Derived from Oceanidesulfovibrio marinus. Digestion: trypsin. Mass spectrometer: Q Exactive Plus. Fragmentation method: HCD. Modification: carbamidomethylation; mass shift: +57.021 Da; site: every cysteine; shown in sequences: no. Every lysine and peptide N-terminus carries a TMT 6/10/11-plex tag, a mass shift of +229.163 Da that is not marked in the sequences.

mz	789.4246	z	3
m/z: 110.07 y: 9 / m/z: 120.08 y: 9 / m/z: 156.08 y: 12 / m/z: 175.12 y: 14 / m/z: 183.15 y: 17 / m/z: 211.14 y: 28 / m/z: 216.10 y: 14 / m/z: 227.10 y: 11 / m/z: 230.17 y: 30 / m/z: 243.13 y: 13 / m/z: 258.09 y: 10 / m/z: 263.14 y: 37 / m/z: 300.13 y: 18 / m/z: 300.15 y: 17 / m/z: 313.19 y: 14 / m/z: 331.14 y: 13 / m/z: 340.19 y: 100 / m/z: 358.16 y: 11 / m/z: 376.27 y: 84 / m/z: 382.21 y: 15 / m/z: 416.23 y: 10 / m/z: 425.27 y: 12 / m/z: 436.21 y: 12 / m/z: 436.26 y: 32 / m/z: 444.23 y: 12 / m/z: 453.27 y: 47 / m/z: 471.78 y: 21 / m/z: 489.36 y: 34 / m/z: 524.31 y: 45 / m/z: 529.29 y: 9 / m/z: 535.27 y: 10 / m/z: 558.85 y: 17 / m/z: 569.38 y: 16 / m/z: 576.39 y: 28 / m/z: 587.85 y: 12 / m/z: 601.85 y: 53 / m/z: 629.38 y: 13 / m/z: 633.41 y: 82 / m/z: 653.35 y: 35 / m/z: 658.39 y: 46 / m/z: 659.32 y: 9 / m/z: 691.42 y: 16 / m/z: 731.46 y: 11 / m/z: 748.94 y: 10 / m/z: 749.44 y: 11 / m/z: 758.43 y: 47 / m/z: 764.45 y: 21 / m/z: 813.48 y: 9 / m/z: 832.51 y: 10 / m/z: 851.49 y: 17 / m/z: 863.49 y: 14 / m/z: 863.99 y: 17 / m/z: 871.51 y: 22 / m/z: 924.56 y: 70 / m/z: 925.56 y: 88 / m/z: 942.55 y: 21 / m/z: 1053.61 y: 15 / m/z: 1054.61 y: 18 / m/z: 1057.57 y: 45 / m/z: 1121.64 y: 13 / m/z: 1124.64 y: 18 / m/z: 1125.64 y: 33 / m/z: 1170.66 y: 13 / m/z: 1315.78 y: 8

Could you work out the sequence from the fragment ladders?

With m/z 789.4246 and charge 3+, the precursor has a neutral mass of 2365.252 Da.

From a start of water plus a proton (19.018), the y ions read from the C-terminal end:
y1 376.27: +357.25 = K(+229.16)
y2 489.36: +113.09 = L/I
y3 576.39: +87.03 = S
y4 633.41: +57.02 = G
y5 764.45: +131.04 = M
y6 851.49: +87.04 = S
From the last y ion to the intact peptide (MH+): 1514.77 = an unassigned stretch

For the b series, read from the N-terminus and start from a proton (1.007):
b(n) 629.38: +628.37 = an unassigned stretch
b(n) 758.43: +129.05 = E
b(n) 871.51: +113.08 = L/I
b(n) 942.55: +71.04 = A
b(n) 1057.57: +115.02 = D
b(n) 1170.66: +113.09 = L/I

b 1170.66 plus y 851.49 differs from the neutral mass plus two protons by 345.12 = an unassigned stretch

Reading, N- to C-terminus: <gap 628.37>ELADL<gap 345.12>SMGSLK (unresolved stretches are given as masses). Leu and Ile weigh the same, so both are written L.

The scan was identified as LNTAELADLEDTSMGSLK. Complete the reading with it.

- [+229.1629]-LNTA: calculated 628.375, observed 628.37
- EDT: calculated 345.117, observed 345.12
Whole peptide: calculated 2365.245 Da, measured 2365.252.

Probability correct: 0.99
Annotation:
intact tag: 230.17
internal LAD: 300.15
internal DLE: 358.16
y1: 376.27
y2: 489.36
y3: 576.39
b4: 629.38
y4: 633.41
b5: 758.43
y5: 764.45
y6: 851.49
b6: 871.51
b7: 942.55
b8: 1057.57
b9: 1170.66